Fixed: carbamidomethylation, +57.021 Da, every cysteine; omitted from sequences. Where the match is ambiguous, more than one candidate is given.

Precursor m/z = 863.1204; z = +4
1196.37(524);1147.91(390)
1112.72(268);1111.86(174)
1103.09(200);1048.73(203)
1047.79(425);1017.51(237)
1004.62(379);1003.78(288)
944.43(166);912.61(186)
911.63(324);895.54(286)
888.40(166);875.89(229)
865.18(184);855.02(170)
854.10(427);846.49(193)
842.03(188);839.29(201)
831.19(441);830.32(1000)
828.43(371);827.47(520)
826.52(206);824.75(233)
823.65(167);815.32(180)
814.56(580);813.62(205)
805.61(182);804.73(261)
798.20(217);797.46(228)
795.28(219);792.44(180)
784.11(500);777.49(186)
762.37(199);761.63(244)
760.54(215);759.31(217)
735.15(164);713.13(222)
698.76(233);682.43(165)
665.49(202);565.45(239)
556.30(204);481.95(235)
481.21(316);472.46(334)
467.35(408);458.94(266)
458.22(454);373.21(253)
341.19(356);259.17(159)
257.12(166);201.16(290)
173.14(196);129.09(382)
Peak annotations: nothing assigned
Candidate peptides: none found
Neutral mass: 3448.452 Da

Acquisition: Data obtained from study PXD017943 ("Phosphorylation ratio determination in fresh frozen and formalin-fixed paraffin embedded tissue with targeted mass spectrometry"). Organism(s): Homo sapiens. Tissue sections lysed in Rapigest (FFPE after xylene/ethanol deparaffinisation, 90°C), reduced, alkylated, trypsin digested, spiked with SIL peptides, C18 desalted and Fe-NTA enriched on AssayMAP Bravo; PRM on Orbitrap Fusion Lumos. MS instrument: Orbitrap Fusion Lumos. The fragment scans are low resolution (about ±0.5 m/z).